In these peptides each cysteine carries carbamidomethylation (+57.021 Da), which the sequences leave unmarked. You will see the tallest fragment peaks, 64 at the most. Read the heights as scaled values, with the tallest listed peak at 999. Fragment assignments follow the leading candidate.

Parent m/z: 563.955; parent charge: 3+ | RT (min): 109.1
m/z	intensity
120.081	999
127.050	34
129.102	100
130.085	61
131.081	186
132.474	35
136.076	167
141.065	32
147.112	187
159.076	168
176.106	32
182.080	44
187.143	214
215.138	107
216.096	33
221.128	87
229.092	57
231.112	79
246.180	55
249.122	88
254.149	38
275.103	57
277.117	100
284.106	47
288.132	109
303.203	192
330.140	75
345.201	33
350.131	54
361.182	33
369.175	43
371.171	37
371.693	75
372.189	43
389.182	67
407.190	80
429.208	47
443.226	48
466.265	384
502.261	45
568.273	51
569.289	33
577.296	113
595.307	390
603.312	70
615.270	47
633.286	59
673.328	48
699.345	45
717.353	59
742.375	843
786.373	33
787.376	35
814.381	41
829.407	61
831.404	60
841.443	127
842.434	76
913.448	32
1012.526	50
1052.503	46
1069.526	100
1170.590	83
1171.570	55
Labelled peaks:
Imm-F 120.081
y6 742.375
y5 595.307
y4 466.265
internal TL-CO 187.143
y3 303.203
y1 147.112
a2 131.081
b2 159.076
Imm-Y 136.076
y7 841.443
y5-H2O 577.296
b3-H2O 288.132
internal TL 215.138
y10 1069.526
y1-H2O 129.102
internal FE 277.117
internal TF 249.122
internal TF-CO 221.128
y11 1170.590
b4 407.190
internal TF-H2O 231.112
internal TGGN 330.140
y6++ 371.693
b6-H2O 603.312
b4-H2O 389.182
y1-NH3 130.085
b9-H2O 831.404
b8-H2O 717.353
internal GGN 229.092
y2 246.180
internal EYG 350.131
y10-NH3 1052.503
b5-H2O 502.261
internal TGG 216.096
b2-H2O 141.065
Putative peptide: GTFTLTGGNVFEYGVK 99%
Chemical formula: C78H116N18O24
Calculated mass: 1688.8410 Da
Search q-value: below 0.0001
Protein: Complement factor H (CFH, P08603)
Protein positions: 94-109
Neutral mass: 1688.843 Da
Peptide ends: one end was not made by the enzyme
Residues the ladder does not order: G1-T2, F3-T4, G7-N9

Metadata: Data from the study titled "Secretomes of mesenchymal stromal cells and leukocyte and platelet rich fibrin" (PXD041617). This one is from Homo sapiens. Sample conditions: material: L-PRF conditioned medium; extract: conditioned medium, 3 kDa ultrafiltration. Protease: trypsin. Measured on LTQ Orbitrap Elite (HCD).